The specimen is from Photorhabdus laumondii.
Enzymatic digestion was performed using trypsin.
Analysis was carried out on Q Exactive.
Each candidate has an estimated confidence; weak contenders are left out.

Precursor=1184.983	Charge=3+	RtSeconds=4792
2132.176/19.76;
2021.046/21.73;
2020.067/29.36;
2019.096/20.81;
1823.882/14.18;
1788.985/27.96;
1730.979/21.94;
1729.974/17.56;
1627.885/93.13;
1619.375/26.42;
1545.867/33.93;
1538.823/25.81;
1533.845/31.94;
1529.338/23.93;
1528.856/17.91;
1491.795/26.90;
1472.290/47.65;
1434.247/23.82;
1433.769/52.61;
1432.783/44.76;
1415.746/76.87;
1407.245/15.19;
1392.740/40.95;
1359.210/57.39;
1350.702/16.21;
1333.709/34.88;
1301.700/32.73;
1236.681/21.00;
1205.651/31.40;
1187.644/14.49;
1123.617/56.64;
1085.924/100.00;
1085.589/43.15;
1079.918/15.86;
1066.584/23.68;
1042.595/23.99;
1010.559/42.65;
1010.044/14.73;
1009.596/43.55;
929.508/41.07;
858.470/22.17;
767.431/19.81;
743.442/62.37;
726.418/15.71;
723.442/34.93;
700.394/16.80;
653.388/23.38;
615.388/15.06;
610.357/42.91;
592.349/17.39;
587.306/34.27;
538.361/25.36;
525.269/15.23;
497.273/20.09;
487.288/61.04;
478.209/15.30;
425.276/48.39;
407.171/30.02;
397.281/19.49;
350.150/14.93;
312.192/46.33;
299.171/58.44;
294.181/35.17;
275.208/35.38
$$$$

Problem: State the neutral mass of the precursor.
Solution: Computed: 3551.927 Da. Method: (m/z − 1.00728) × 3.

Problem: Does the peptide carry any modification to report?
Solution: The answer is no.

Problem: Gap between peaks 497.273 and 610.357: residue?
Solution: Observed difference: 113.084. Matching residue: leucine or isoleucine (L/I). Residue mass: 113.084.

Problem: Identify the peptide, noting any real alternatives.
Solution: GQIPTLLLDNNEILTEGSVIVQYIADQKPDKK - very high, 99%

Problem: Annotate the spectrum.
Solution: y2 at 275.21, internal IPT-H2O at 294.18, b3 at 299.17, internal IPT at 312.19, internal IPTL at 425.28, y4 at 487.29, b5 at 497.27, internal PTLLL at 538.36, b6-H2O at 592.35, b6 at 610.36, y5 at 615.39, internal PTLLLD at 653.39, b7 at 723.44, y6-NH3 at 726.42, y6 at 743.44, y7 at 858.47, y8 at 929.51, y18++ at 1010.04, y9 at 1042.60, y19++ at 1066.58, y29+++ at 1085.59, y29+++ iso1 at 1085.92, y21++ at 1187.64, y10 at 1205.65, y23++ at 1301.70, y11 at 1333.71, y24-NH3++ at 1350.70, y24++ at 1359.21, y25-NH3++ at 1407.25, y25++ at 1415.75, y12 at 1432.78, y12 iso1 at 1433.77, y26++ at 1472.29, b28++ at 1533.85, y13 at 1545.87, y29-NH3++ at 1619.38, y29++ at 1627.89, y16 at 1788.99, y18 at 2019.10, y18 iso1 at 2020.07, y18 iso2 at 2021.05, y19 at 2132.18